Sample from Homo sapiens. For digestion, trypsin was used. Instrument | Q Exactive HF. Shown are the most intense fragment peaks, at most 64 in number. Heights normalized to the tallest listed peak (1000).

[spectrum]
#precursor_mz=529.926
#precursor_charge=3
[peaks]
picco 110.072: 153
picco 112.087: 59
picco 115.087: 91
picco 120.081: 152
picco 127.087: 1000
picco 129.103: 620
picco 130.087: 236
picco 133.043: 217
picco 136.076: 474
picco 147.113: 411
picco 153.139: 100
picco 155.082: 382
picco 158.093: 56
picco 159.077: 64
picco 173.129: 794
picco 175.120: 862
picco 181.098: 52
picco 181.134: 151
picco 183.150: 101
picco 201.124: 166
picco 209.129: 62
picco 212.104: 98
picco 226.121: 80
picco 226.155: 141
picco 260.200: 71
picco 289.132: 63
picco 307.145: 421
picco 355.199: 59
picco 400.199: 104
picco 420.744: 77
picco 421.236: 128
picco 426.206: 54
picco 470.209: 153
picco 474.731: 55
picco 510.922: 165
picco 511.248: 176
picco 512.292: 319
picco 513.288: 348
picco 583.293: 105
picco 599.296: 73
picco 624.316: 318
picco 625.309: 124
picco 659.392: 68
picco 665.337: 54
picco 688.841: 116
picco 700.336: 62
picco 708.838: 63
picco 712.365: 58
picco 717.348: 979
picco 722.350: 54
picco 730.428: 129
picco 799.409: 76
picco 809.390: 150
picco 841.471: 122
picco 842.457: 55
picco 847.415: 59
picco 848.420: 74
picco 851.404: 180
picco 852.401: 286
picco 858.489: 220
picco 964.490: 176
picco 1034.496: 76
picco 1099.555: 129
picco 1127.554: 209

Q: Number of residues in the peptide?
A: The peptide is 14 residues long.

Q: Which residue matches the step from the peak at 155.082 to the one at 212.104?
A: The step is 57.022; glycine (G) has residue mass 57.021 and matches it.

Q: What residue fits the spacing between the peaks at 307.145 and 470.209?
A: Observed difference: 163.064. Matching residue: tyrosine (Y). Residue mass: 163.063.

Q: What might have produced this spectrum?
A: {"GPGEGRPQPELYC[Carbamidomethyl]K": "99%"}

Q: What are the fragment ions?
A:
m/z 147.113: y1
m/z 307.145: y2
m/z 470.209: y3
m/z 583.293: y4
m/z 809.390: y6
m/z 1034.496: y8
m/z 624.316: y10^2
m/z 688.841: y11^2
m/z 717.348: y12^2
m/z 510.922: y13^3
m/z 155.082: b2
m/z 212.104: b3
m/z 129.103: y1-H2O
m/z 130.087: y1-NH3
m/z 289.132: y2-H2O
m/z 708.838: y12-NH3^2
m/z 127.087: a2
m/z 400.199: int(GEGR)
m/z 112.087: imm R-NH3
m/z 133.043: imm C(cam)
m/z 136.076: imm Y